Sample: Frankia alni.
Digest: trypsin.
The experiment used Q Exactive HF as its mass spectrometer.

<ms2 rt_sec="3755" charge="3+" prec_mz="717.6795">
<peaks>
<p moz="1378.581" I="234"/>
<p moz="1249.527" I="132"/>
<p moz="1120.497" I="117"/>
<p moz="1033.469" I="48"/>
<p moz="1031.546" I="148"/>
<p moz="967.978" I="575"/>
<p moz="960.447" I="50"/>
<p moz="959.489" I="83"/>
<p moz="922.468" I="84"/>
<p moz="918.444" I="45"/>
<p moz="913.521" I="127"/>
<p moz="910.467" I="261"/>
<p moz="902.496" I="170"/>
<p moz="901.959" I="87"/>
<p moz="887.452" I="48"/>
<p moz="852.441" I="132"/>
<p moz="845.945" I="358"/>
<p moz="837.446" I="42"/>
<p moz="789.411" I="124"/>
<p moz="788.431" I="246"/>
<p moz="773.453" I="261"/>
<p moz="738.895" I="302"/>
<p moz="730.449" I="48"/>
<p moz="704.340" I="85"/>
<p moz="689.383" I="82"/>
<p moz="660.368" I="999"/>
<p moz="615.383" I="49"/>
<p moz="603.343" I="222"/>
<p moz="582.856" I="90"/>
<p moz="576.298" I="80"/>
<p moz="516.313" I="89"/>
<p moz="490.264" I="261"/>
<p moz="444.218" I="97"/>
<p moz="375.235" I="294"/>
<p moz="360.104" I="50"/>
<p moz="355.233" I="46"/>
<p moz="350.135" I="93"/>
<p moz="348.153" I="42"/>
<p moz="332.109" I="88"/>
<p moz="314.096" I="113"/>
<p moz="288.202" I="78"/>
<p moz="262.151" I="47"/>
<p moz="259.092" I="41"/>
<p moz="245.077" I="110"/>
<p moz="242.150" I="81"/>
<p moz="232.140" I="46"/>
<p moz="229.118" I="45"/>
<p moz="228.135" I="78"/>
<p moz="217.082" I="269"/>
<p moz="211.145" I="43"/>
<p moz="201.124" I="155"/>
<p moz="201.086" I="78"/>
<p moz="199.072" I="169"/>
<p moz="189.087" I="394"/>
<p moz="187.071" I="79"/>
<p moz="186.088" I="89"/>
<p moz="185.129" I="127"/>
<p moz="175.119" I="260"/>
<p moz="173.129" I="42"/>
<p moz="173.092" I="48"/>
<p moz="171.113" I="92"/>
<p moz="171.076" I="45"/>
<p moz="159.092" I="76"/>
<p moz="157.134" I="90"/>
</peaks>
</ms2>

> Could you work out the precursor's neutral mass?
First m/z − 1.00728, then × 3: 2150.017 Da.

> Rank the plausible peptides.
DTDEDVFRAAEELGIDLSR (0.99)

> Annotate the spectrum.
175.12 [y1], 262.15 [y2], 375.24 [y3], 490.26 [y4], 603.34 [y5], 660.37 [y6], 773.45 [y7], 902.50 [y8], 1031.55 [y9], 738.90 [y13^2], 788.43 [y14^2], 845.95 [y15^2], 910.47 [y16^2], 967.98 [y17^2], 217.08 [b2], 332.11 [b3], 1120.50 [b10], 1249.53 [b11], 1378.58 [b12], 901.96 [y16-NH3^2], 199.07 [b2-H2O], 314.10 [b3-H2O], 189.09 [a2], 171.11 [LG internal], 173.09 [AE-CO internal], 173.13 [LS-CO internal], 201.09 [AE internal], 201.12 [LS internal], 229.12 [ID internal], 245.08 [DE internal], 259.09 [EE internal], 360.10 [DED internal]

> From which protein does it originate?
DNA-directed RNA polymerase subunit beta (rpoB, Q0RRT0), residues 1114 to 1132.

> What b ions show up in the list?
b2, b3, b10, b11 and b12.

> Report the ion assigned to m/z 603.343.
For m/z 603.343, the assignment is y5: the last 5 residues (IDLSR), charge 1+.

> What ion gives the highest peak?
The peak at m/z 660.368 is assigned to y6, which represents the last 6 residues (GIDLSR), charge 1+.